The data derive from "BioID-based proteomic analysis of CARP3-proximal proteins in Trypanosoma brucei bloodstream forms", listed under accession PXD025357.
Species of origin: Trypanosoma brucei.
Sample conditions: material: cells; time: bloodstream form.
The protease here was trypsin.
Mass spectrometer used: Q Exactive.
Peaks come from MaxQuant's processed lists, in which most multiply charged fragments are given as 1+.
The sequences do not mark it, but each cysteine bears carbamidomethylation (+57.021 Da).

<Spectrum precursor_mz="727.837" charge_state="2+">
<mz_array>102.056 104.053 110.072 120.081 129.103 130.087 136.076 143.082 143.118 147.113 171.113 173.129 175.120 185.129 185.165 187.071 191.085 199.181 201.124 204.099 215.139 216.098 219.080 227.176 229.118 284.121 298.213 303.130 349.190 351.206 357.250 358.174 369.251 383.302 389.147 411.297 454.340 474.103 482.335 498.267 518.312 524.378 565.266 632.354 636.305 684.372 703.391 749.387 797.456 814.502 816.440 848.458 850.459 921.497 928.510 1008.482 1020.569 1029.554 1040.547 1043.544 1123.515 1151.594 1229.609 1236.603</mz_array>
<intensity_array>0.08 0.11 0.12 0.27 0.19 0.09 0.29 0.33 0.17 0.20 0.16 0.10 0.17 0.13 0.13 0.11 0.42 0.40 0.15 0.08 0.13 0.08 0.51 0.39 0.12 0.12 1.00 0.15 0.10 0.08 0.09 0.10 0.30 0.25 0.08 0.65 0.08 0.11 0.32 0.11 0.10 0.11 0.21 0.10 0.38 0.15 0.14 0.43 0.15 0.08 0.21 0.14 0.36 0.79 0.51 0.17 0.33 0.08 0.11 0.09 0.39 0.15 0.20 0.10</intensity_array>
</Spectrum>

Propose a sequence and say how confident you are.
  SMIDCVLATDMAK (very high, 99%)

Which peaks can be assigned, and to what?
104.053 (immonium M); 129.103 (y1-H2O+); 130.087 (y1-NH3+); 147.113 (y1+); 191.085 (a2+); 201.124 (y2-NH3+); 219.080 (b2+); 349.190 (y3+); 389.147 (int IDC); 565.266 (y5+); 636.305 (y6+); 749.387 (y7+); 848.458 (y8+); 1008.482 (y9+); 1123.515 (y10+); 1236.603 (y11+)

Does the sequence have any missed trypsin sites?
None were missed.

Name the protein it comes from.
Phosphodiesterase (Tb09.160.3590, Q38F46), residues 775 to 787.

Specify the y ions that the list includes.
y1, y3, y5, y6, y7, y8, y9, y10 and y11.

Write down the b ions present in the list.
b2.